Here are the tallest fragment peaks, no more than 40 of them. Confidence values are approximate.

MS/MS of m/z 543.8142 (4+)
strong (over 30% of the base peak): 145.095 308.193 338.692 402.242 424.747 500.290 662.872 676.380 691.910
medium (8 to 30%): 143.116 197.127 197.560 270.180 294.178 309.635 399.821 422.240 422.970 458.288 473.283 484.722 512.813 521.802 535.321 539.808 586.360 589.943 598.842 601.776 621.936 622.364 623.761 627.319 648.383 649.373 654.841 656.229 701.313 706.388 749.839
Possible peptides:
1) VAHILNISPPLNLNPVWFK 0.90
Modified residues: none
Formula: C105H162N26O24
Calculated mass: 2171.2255 Da
Precursor mass error: +1.0 ppm
Share of listed intensity explained: 43%
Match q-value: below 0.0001
Protein match: Hydroxysteroid dehydrogenase-like protein 2 (HSDL2, Q6YN16)
Location: 145-163
Measured neutral mass: 2171.228 Da
Residues the ladder does not order: V1-N6, L11-L13, P15-W17, F18-K19
Assignments:
  676.380 y_5
  338.692 y_5^2
  308.193 int PPL
  662.872 y_11^2
  691.910 b_13^2
  424.747 b_8^2
  535.321 int PPLNL
  143.116 a_2
  648.383 b_6
  294.178 y_2
  422.240 int PPLN
  473.283 b_9^2
  521.802 b_10^2
  706.388 y_12^2

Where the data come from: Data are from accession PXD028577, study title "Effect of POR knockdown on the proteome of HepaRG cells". The biological source of the sample is Homo sapiens. Recorded for this sample: strain: HepaRG; material: differentiated HepaRG cells. enzyme=trypsin. MS instrument: 6550 iFunnel Q-TOF LC/MS.